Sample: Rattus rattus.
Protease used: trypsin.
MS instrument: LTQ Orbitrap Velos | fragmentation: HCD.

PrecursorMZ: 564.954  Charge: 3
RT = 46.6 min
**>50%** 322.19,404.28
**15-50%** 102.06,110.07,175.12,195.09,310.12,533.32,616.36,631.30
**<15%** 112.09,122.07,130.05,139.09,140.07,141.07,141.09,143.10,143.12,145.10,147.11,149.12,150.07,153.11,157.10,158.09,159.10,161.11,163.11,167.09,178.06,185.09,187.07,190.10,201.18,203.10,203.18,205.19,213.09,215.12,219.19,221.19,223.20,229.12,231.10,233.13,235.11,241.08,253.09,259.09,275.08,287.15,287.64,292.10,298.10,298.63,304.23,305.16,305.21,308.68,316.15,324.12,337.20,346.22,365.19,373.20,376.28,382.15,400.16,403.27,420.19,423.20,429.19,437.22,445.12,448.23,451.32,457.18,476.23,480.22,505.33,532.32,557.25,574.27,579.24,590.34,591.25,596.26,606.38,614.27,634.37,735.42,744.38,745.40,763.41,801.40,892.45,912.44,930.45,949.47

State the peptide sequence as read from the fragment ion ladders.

Precursor m/z = 564.954, charge = 3+, neutral mass = 1691.840 Da.

y series | from C-terminus | start H2O + H+ (19.018):
y1 175.12: +156.10 = R
y2 322.19: +147.07 = F
y3 437.22: +115.03 = D
y4 574.27: +137.05 = H
y5 631.30: +57.03 = G
y6 744.38: +113.08 = L/I
y7 801.40: +57.02 = G
y8 930.45: +129.05 = E
Going from the last y ion to the whole peptide (MH+): 762.40 = a stretch that the mass alone does not identify

b ions in order from the N-terminus, measured from a proton (1.007):
b1 404.28: +403.27 = V with the terminal +304.21
b2 533.32: +129.04 = E
b3 634.37: +101.05 = T
b4 763.41: +129.04 = E
b5 892.45: +129.04 = E
b6 949.47: +57.02 = G

(+304.21)-VETEEGIGHDFR is the matched peptide, and its calculated mass is 1691.842 Da. Note that the steps do not separate L from I.

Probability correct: 0.99
Peak assignments:
102.06	Imm-E
110.07	Imm-H
112.09	Imm-R-NH3
158.09	y1-NH3
167.09	GH-CO internal
175.12	y1
187.07	EG internal
195.09	GH internal
203.10	ET-CO internal
213.09	ET-H2O internal
231.10	ET internal
241.08	EE-H2O internal
253.09	HD internal
259.09	EE internal
287.64	y4++
305.16	y2-NH3
305.21	whole tag
310.12	GHD internal
316.15	y5++
322.19	y2
365.19	GIGH internal
376.28	a1
400.16	HDF internal
404.28	b1
420.19	y3-NH3
423.20	IGHD internal
437.22	y3
457.18	GHDF internal
505.33	a2
533.32	b2
557.25	y4-NH3
574.27	y4
606.38	a3
614.27	y5-NH3
616.36	b3-H2O
631.30	y5
634.37	b3
735.42	a4
744.38	y6
745.40	b4-H2O
763.41	b4
801.40	y7
892.45	b5
912.44	y8-H2O
930.45	y8
949.47	b6